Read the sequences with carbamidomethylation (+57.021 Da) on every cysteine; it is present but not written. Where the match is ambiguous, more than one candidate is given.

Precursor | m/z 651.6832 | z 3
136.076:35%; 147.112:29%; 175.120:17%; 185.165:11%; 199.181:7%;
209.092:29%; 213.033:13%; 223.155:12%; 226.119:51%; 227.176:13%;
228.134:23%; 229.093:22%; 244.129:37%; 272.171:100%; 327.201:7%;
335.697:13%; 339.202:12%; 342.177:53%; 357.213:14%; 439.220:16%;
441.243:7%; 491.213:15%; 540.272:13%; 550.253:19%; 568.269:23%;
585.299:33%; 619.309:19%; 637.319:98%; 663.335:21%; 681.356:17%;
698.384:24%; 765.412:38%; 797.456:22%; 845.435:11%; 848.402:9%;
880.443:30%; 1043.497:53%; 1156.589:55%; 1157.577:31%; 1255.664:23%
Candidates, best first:
1) DKLNNLVLYDKPTYEK (99%)
Modified residues: none
Chemical formula: C89H141N21O28
Monoisotopic mass: 1952.0255 Da
Bond coverage: 12 of 15
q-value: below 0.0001
Taxon: Dreissena polymorpha
Neutral mass: 1952.028 Da
Matched peaks:
637.32  y5
1156.59  y9
1043.50  y8
342.18  internal LNN
226.12  b2-H2O
765.41  y6
244.13  b2
136.08  imm(Y)
585.30  b5
880.44  y7
147.11  y1
698.38  b6
228.13  internal LN
568.27  b5-NH3
1255.66  y10
229.09  internal NN
797.46  b7
619.31  y5-H2O
681.36  b6-NH3
439.22  y3
491.21  internal PTYE
357.21  b3
540.27  y4
339.20  b3-H2O
441.24  internal NNLV
327.20  internal NLV

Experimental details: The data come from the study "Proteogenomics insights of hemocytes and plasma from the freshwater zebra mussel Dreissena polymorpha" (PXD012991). In terms of species, the sample is from Dreissena polymorpha. Enzyme: trypsin. What were the spectra measured on? Q Exactive.